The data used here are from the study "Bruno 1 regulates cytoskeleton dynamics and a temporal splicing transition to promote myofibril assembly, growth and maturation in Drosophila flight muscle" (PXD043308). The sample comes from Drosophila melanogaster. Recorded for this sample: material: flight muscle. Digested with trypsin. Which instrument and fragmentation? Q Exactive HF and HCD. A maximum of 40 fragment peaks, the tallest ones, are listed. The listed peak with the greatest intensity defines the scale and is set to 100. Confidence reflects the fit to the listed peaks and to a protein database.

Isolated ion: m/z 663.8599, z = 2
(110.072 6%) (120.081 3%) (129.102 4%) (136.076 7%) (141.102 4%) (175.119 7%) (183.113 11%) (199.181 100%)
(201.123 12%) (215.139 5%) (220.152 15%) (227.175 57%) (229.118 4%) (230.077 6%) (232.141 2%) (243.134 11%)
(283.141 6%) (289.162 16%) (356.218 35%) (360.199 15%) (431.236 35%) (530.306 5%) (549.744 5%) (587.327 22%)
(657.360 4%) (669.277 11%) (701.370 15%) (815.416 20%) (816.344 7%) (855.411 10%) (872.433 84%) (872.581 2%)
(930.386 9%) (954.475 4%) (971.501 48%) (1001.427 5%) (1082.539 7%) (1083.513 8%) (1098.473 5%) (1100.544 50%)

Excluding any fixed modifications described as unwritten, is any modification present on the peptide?
No, none.

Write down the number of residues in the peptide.
The peptide is 14 residues long.

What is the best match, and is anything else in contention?
LIEVGNNGVAAGGR
Match probability: 99%

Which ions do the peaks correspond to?
y1 (175.119), a2 (199.181), int EV-CO (201.123), int IE-CO (215.139), b2 (227.175), int EV (229.118), y2 (232.141), int IE (243.134), y3 (289.162), b3 (356.218), y4 (360.199), y5 (431.236), y6 (530.306), y7 (587.327), y8 (701.370), y9 (815.416), y10-NH3 (855.411), y10 (872.433), y11-NH3 (954.475), y11 (971.501), y12-H2O (1082.539), y12-NH3 (1083.513), y12 (1100.544)

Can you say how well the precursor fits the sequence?
Error in ppm: +0.1 (calculated m/z 663.8599).